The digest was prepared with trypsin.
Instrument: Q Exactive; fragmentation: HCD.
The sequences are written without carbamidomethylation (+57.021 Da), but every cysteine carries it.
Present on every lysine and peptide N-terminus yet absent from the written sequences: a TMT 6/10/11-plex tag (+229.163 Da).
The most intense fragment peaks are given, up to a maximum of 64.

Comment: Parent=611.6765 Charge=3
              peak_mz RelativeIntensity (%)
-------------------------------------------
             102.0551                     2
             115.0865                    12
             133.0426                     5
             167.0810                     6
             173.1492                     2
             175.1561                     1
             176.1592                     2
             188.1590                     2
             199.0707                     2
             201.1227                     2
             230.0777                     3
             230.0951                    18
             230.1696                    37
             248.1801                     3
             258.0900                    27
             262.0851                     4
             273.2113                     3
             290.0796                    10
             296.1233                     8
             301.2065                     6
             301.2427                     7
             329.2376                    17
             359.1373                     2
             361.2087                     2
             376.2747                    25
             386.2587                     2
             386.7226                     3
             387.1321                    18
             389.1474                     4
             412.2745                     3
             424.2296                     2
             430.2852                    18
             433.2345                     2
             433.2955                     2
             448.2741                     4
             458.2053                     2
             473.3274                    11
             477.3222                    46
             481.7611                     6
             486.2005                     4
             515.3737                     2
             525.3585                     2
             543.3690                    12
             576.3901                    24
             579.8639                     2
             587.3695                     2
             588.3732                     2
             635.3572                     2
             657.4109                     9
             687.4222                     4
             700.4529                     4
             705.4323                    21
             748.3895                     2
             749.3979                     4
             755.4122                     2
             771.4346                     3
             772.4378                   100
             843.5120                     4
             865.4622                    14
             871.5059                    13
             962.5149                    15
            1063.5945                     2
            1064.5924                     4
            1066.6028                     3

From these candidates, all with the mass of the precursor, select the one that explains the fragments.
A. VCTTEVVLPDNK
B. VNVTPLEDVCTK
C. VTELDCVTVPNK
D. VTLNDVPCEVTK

VTLNDVPCEVTK, listed as D.

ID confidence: near certain, 99%
Ion assignments: b5 = 772.4378 | y2 = 477.3222 | cleaved tag = 230.1696 | int PC = 258.0900 | y1 = 376.2747 | y3 = 576.3901 | y4 = 705.4323 | int PC-CO = 230.0951 | int PCE = 387.1321 | b2 = 430.2852 | b1 = 329.2376 | y6 = 962.5149 | y5 = 865.4622 | b6 = 871.5059 | b3 = 543.3690 | int CE = 290.0796 | b4 = 657.4109 | a1 = 301.2427 | y6 2+ = 481.7611 | imm C(cam) = 133.0426 | y4-H2O = 687.4222 | a6 = 843.5120 | int CE-CO = 262.0851 | int VPCE = 486.2005 | int CEV = 389.1474 | int ND = 230.0777 | b2-H2O = 412.2745 | b5-NH3 = 755.4122 | a3 = 515.3737 | y5-H2O 2+ = 424.2296 | imm E = 102.0551 | b3-H2O = 525.3585 | int VT = 201.1227 | y5 2+ = 433.2345